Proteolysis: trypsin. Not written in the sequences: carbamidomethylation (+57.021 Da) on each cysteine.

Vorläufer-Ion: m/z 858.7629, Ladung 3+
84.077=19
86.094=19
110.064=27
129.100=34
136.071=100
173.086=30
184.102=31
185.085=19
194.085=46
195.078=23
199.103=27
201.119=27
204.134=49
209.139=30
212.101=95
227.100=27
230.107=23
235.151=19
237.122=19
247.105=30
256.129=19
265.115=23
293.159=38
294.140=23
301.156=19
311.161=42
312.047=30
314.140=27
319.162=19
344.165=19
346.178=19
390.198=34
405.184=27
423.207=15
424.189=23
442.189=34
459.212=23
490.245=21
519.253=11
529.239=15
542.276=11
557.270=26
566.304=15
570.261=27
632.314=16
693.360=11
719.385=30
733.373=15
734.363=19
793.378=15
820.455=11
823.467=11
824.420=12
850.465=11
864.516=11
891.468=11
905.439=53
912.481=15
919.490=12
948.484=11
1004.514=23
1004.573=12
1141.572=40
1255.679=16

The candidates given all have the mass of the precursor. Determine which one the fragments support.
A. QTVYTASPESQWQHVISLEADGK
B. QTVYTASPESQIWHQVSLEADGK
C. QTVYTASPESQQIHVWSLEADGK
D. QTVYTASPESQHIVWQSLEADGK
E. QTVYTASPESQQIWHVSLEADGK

C fits best. b and y ions matched: 8 for A, 9 for B, 11 for C, 8 for D and 9 for E.

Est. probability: 0.99
Interpreted peaks:
86.094,immonium L/I
129.100,y1-H2O
204.134,y2
212.101,b2-H2O
230.107,b2
256.129,ASP internal
301.156,y3-H2O
311.161,b3-H2O
314.140,SPE internal
319.162,y3
390.198,y4
442.189,PESQ internal
519.253,y5
570.261,PESQQ internal
632.314,y6
719.385,y7
733.373,b7-H2O
734.363,b7-NH3
905.439,y8
912.481,y16^2
1004.514,y9
1141.572,y10